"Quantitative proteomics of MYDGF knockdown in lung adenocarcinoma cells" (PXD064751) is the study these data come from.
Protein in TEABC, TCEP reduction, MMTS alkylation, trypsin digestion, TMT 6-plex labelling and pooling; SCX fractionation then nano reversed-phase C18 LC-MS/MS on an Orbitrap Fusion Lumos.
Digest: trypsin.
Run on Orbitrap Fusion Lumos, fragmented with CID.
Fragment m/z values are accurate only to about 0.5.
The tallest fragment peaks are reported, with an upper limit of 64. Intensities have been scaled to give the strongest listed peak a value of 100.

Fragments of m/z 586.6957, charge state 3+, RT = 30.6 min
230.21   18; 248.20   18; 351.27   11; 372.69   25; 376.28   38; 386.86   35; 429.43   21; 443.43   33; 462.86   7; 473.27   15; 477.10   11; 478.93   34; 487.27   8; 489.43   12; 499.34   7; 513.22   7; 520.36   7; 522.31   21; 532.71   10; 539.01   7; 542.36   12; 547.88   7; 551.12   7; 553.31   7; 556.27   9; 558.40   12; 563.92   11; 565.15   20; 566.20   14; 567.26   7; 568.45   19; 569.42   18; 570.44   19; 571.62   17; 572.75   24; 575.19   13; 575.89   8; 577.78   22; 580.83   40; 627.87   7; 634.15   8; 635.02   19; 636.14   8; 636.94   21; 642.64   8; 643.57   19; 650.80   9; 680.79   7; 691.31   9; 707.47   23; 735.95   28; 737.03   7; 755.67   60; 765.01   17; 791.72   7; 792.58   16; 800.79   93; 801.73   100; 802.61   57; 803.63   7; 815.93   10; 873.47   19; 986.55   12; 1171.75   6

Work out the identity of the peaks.
473.27 is y4; 873.47 is y8; 986.55 is y9 +L; 1171.75 is y11 +NA; 351.27 is b2++ +[TMT6plex]-K[TMT6plex]N; 386.86 is b3++ +A; 443.43 is b4++ +L; 478.93 is b5++ +A; 522.31 is b6++ +S; 643.57 is b8++ +EI; 707.47 is b9++ +Q; 735.95 is b10++ +G; 792.58 is b11++ +L; 568.45 is y5-H2O; 520.36 is y10-H2O++; 580.83 is precursor-H2O+++

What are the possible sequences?
[TMT6plex]-K[TMT6plex]NALASEIQGLR
P(correct): 99%

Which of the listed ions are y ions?
y4, y8, y9 and y11.

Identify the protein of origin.
Multiple PDZ domain protein (MPDZ, O75970), residues 1850 to 1861.

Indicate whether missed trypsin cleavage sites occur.
The sequence shows 1: after K1.